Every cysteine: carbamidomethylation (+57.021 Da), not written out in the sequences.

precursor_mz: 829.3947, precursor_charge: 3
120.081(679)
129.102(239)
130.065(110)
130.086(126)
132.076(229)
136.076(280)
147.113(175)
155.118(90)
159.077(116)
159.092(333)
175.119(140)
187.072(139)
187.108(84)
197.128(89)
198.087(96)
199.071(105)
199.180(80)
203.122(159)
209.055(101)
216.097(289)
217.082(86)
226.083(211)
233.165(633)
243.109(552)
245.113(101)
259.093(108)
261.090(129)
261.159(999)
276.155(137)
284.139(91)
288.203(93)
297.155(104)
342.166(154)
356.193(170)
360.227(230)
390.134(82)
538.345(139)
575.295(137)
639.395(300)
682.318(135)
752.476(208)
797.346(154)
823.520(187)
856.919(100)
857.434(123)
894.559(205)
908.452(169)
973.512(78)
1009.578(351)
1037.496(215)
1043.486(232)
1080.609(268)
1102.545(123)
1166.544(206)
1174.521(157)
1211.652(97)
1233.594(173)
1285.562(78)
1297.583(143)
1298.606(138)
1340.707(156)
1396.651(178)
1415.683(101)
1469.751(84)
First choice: VSQSEDQGWEEMADAAITHLLR (0.99)
Modifications: none
Precursor error: +3.2 ppm
Cleavages seen: 14 of 21
Peak annotations: 175.119: y1+, 288.203: y2+, 538.345: y4+, 639.395: y5+, 752.476: y6+, 823.520: y7+, 894.559: y8+, 1009.578: y9+, 1080.609: y10+, 1211.652: y11+, 1340.707: y12+, 1469.751: y13+, 856.919: y15++, 187.108: b2+, 261.159: y4-NH3++, 297.155: b3-H2O+, 390.134: int(EEM), 159.092: imm. W

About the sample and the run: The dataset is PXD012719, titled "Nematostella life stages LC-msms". organism=Nematostella vectensis. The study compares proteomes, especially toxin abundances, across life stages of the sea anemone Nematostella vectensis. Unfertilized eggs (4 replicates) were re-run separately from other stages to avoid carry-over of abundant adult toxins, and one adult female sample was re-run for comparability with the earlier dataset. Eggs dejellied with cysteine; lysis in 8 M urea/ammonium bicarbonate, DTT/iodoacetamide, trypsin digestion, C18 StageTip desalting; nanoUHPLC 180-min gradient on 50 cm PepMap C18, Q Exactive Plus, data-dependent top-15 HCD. The digestion used trypsin. Where isotope peaks gave a fragment's charge, it was converted to its singly charged m/z.